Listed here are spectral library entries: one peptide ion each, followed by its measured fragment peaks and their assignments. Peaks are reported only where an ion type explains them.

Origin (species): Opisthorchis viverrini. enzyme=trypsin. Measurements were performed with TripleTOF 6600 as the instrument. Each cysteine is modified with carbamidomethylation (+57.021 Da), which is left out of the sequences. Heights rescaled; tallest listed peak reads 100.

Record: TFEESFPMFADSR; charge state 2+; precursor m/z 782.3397
> [249.124, 30%] = b2
> [262.154, 30%] = y2
> [576.240, 20%] = b5-H2O
> [741.301, 24%] = b6
> [823.364, 100%] = y7
> [970.439, 83%] = y8
> [1057.495, 60%] = y9
> [1186.498, 20%] = y10
> [1315.544, 80%] = y11
Posterior probability: 0.99

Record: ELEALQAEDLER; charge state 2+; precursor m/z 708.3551
> [175.120, 12%] = y1
> [225.124, 22%] = b2-H2O
> [243.133, 39%] = b2
> [354.165, 35%] = b3-H2O
> [372.174, 29%] = b3
> [443.210, 36%] = b4
> [532.273, 39%] = y4
> [538.287, 27%] = b5-H2O
> [661.306, 26%] = y5
> [666.337, 8%] = b6-H2O
> [732.349, 100%] = y6
> [737.387, 13%] = b7-H2O
> [755.407, 8%] = b7
> [842.413, 21%] = y7-H2O
> [843.370, 27%] = y7-NH3
> [860.414, 67%] = y7
> [973.504, 33%] = y8
> [1044.548, 37%] = y9
> [1173.581, 18%] = y10
Posterior probability: 0.99